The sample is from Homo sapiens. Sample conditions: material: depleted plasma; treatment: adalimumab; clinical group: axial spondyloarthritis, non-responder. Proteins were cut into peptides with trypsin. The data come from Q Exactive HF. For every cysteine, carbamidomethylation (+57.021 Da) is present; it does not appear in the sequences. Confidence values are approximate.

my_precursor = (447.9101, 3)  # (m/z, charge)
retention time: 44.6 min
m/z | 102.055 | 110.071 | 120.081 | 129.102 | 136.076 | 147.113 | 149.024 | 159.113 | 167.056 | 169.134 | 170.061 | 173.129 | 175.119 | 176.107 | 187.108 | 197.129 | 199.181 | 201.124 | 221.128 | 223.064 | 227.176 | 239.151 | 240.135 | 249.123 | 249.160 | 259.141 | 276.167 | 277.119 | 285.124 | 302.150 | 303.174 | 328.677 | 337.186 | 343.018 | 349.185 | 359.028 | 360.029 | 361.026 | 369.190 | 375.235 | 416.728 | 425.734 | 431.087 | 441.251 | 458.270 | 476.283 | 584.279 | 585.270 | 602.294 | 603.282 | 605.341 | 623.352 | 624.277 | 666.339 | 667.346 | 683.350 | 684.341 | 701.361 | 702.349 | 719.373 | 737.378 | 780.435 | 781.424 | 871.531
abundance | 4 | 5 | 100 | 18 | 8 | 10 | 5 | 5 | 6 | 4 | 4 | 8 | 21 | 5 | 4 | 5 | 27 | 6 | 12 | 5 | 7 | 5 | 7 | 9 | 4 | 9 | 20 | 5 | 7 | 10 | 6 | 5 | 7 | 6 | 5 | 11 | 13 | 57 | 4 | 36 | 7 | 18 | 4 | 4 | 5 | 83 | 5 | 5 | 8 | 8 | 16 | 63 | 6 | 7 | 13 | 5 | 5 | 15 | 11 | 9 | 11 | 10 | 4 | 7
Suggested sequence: QKFQ(+0.98)SVFTVTR
How sure: good
Other candidates: none in contention
PTMs: deamidation on Q4
Matched intensity: 57%
Bonds covered: 5 of 10
Source protein: Complement C1q subcomponent subunit C (C1QC, P02747)
Protein positions: 116-126
Organism: Homo sapiens
Precursor neutral mass: 1340.708 Da
Order not fixed by the main ion series: Q1-V6
Matched peaks:
m/z 120.08: b2-H2O^2
m/z 476.28: y4
m/z 623.35: y5
m/z 375.24: y3
m/z 175.12: y1
m/z 276.17: y2
m/z 605.34: y5-H2O
m/z 701.36: b6-H2O
m/z 221.13: int. FT-CO
m/z 702.35: b6-NH3
m/z 249.12: int. FT
m/z 719.37: b6
m/z 259.14: y2-NH3
m/z 603.28: b5-NH3
m/z 602.29: b5-H2O
m/z 173.13: int. TV-CO
m/z 240.14: b2-NH3
m/z 201.12: int. TV
m/z 303.17: y5-H2O^2
m/z 159.11: int. SV-CO
m/z 239.15: b2-H2O
m/z 277.12: int. FQ(+0.98)
m/z 458.27: y4-H2O
m/z 187.11: int. SV